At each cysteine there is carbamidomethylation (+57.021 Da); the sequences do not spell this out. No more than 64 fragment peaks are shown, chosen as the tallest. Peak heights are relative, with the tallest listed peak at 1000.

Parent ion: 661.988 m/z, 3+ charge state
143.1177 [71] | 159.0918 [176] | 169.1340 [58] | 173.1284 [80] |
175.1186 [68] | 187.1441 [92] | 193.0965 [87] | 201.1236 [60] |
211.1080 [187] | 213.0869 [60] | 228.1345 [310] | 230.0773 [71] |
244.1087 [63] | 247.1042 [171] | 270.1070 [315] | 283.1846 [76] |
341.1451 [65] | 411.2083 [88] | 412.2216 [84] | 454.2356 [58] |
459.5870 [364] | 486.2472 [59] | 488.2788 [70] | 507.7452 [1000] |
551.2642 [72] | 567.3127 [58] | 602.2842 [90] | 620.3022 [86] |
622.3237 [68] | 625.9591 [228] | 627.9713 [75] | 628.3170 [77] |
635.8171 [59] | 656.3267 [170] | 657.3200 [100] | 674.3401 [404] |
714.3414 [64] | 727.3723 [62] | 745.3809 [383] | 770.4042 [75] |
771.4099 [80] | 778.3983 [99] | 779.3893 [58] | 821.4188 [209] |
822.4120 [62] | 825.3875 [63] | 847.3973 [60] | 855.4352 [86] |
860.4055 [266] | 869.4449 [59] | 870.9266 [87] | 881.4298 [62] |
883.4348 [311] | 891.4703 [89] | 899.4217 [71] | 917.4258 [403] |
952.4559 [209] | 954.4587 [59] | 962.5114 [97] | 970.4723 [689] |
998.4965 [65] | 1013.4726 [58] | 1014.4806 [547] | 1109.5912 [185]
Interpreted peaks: 159.0918 -> imm W; 175.1186 -> y1; 213.0869 -> internal DP; 244.1087 -> b2; 270.1070 -> internal PGD; 341.1451 -> internal PGDA; 488.2788 -> y4; 507.7452 -> y10++; 551.2642 -> y11++; 628.3170 -> b5; 656.3267 -> y6-H2O; 657.3200 -> y6-NH3; 674.3401 -> y6; 727.3723 -> y7-H2O; 745.3809 -> y7; 860.4055 -> y8; 870.9266 -> y17++; 883.4348 -> b8; 899.4217 -> y9-H2O; 917.4258 -> y9; 952.4559 -> b9-H2O; 970.4723 -> b9; 1014.4806 -> y10
Match: GWLRDPSASPGDAGEQ(deam)AIR 99%
Modified residues: deamidation on Q16
Elemental formula: C84H130N26O30
Theoretical neutral mass: 1982.9446 Da
Intensity explained: 58%
Source protein: Vinculin (VCL, P18206)
Position in protein: 282-300
Organism: Homo sapiens
Measured neutral mass: 1982.942 Da
Order not shown by the fragments: G1-W2, L3-D5, P6-A8, G14-E15, Q16-I18

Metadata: The biological source of the sample is Homo sapiens. Experimental condition: strain: U2OS; material: whole cell lysate; method: SILAC (light vs heavy arginine), Q Exactive Top10 DDA. The proteins were cleaved with trypsin. These are HCD spectra.